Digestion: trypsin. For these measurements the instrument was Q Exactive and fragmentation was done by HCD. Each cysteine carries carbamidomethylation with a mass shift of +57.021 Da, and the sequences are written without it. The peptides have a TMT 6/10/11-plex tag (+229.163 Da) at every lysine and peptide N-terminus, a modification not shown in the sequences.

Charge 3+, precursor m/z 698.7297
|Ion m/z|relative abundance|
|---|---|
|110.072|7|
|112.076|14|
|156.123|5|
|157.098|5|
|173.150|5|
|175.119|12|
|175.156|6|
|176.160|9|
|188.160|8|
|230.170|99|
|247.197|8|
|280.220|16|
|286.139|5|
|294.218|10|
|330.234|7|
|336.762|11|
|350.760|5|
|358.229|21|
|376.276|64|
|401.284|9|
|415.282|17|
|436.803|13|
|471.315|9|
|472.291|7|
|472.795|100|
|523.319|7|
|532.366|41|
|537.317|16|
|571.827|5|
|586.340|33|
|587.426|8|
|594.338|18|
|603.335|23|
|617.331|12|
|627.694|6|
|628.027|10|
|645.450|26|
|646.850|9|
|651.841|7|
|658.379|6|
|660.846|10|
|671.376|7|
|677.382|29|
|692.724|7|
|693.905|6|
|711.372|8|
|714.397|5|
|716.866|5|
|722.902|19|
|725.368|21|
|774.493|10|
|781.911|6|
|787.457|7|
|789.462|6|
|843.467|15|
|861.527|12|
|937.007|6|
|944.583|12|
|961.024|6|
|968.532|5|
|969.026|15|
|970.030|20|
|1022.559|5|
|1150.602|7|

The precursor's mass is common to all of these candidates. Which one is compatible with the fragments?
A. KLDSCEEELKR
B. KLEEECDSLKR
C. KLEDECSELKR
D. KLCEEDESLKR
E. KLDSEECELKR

C - KLEDECSELKR.

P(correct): 90%
Peak assignments: 175.119 -> y1; 861.527 -> y5; 1150.602 -> y7; 587.426 -> b1; 294.218 -> b1^2; 350.760 -> b2^2; 415.282 -> b3^2; 944.583 -> b4; 472.795 -> b4^2; 537.317 -> b5^2; 617.331 -> b6^2; 660.846 -> b7^2; 725.368 -> b8^2; 781.911 -> b9^2; 651.841 -> b7-H2O^2; 692.724 -> p-H2O^3; 230.170 -> tag ion